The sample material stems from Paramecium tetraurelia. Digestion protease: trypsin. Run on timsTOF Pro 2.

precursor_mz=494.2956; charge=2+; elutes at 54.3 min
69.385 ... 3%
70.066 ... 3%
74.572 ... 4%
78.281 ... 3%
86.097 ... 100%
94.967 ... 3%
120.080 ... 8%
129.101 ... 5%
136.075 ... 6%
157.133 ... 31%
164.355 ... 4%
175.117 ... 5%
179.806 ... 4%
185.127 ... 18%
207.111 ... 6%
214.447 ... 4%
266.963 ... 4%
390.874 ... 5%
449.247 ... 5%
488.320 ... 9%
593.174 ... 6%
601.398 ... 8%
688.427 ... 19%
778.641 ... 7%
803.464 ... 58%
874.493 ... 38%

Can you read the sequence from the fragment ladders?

The uncharged mass of the precursor at m/z 494.2956 (2+) is 986.577 Da.

For the y series, read from the C-terminus and start from water plus a proton (19.018):
y1 175.117: +156.099 = R
y(n) 488.320: +313.203 = a gap (residues unknown)
y(n) 601.398: +113.078 = L/I
y(n) 688.427: +87.029 = S
y(n) 803.464: +115.037 = D
y(n) 874.493: +71.029 = A
Gap from the last y ion to MH+: 113.09 = L/I

These steps get as far as LADSL<gap 313.203>R, leaving the gaps open. L = Leu or Ile.

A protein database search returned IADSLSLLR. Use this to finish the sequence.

SLL accounts for the 313.203 gap (calc. 313.200).
The peptide's calculated mass is 986.576 Da.

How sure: almost certain
Ion assignments:
imm L/I: 86.097
y_7: 803.464
y_8: 874.493
a_2: 157.133
y_6: 688.427
b_2: 185.127
y_4: 488.320
y_5: 601.398
y_1: 175.117